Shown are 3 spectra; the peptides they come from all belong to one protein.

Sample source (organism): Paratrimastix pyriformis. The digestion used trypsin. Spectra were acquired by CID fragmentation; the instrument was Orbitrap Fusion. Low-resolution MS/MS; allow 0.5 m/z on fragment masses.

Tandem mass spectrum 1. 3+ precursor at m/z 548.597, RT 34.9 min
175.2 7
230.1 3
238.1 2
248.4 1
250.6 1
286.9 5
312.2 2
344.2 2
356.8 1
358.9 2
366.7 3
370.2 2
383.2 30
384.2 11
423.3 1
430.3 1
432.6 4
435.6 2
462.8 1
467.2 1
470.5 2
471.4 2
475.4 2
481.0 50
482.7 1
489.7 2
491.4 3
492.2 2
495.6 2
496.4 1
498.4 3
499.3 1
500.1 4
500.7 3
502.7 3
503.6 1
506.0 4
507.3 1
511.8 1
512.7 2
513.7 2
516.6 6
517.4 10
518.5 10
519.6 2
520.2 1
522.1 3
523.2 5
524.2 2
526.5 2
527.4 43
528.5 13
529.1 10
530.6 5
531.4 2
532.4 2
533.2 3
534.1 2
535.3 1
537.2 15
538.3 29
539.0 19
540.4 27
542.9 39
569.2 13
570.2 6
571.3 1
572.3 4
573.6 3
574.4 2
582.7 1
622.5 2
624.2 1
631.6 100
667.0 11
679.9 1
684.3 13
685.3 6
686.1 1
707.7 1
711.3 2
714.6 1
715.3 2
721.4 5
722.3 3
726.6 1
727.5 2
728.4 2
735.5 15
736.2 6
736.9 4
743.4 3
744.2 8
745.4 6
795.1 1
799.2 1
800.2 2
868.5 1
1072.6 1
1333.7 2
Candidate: [TMT6plex]-ARDC[Carbamidomethyl]LDDADAHR
Match probability: 99%
Other contenders: n/a
Matched peaks: {"631.6": "b9^2", "481.0": "b6^2", "542.9": "precursor-H2O^3", "383.2": "y3", "538.3": "b7^2", "537.2": "y9^2", "735.5": "b11^2", "684.3": "y6", "569.2": "y5", "384.2": "y3 M+1", "667.0": "b10^2", "529.1": "b7-H2O^2", "175.2": "y1", "685.3": "y6 M+1", "570.2": "y5 M+1", "286.9": "b3^2", "572.3": "b3", "366.7": "b4^2"}

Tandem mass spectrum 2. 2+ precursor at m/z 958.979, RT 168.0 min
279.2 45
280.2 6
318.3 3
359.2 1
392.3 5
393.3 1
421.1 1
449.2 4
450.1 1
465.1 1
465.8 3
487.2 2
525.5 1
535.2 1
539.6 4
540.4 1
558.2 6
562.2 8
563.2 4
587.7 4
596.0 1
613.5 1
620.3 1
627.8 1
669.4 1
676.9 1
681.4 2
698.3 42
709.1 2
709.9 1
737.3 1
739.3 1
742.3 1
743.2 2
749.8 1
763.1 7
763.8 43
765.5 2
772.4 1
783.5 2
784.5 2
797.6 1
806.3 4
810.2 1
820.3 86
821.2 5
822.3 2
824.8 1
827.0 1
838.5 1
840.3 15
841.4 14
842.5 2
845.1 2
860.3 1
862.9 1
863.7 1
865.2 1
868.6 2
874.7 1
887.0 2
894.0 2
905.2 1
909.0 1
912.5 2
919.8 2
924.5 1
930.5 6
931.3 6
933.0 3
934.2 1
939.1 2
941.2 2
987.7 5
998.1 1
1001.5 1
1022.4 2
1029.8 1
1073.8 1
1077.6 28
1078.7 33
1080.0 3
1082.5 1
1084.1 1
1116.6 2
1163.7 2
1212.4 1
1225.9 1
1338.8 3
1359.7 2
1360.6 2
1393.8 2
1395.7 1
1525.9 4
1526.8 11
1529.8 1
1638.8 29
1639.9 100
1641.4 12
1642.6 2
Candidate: [TMT6plex]-EQAPQFFPYGMIPY
Match probability: 99%
Other contenders: n/a
Matched peaks: {"279.2": "y2", "1638.8": "b12", "1077.6": "b7", "840.3": "y7", "562.2": "y5-H2O", "930.5": "b6", "558.2": "b3", "392.3": "y3", "1525.9": "b11", "563.2": "y5-H2O M+1", "743.2": "y6", "1359.7": "y11", "393.3": "y3 M+1"}

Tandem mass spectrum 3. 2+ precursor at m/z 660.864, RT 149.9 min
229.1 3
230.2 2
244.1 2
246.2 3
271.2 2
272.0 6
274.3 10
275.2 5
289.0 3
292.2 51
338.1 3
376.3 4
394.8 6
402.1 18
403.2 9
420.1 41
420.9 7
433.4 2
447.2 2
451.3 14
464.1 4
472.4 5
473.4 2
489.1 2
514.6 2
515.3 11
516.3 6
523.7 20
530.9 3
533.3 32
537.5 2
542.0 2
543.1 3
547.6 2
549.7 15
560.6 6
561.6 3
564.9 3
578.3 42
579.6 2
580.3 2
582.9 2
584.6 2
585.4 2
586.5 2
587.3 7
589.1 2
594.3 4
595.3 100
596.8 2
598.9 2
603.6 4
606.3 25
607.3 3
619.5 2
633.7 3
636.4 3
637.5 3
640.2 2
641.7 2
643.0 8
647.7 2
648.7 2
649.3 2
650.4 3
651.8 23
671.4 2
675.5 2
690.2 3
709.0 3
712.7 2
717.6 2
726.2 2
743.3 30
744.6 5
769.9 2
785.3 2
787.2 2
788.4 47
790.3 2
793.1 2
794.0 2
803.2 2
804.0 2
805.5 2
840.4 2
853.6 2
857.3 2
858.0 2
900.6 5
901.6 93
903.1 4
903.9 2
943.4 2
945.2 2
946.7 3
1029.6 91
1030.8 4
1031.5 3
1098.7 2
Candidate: [TMT6plex]-FSNPILQC[Carbamidomethyl]L
Match probability: 99%
Other contenders: n/a
Matched peaks: {"901.6": "b6", "1029.6": "b7", "292.2": "y2", "788.4": "b5", "578.3": "b3", "420.1": "y3", "533.3": "y4", "743.3": "y6", "651.8": "precursor-H2O^2", "402.1": "y3-H2O", "515.3": "y4-H2O", "274.3": "y2-H2O", "1030.8": "b7 M+1", "464.1": "b2"}

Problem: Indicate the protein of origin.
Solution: Vesicle-fusing ATPase (PAPYR_9961, A0ABQ8U9R8).

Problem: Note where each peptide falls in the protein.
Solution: EQAPQFFPYGMIPY (139-152), FSNPILQCL (325-333), ARDCLDDADAHR (400-411).

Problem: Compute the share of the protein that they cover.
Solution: Of the 513 residues in the protein, the peptides cover 35, or 7%.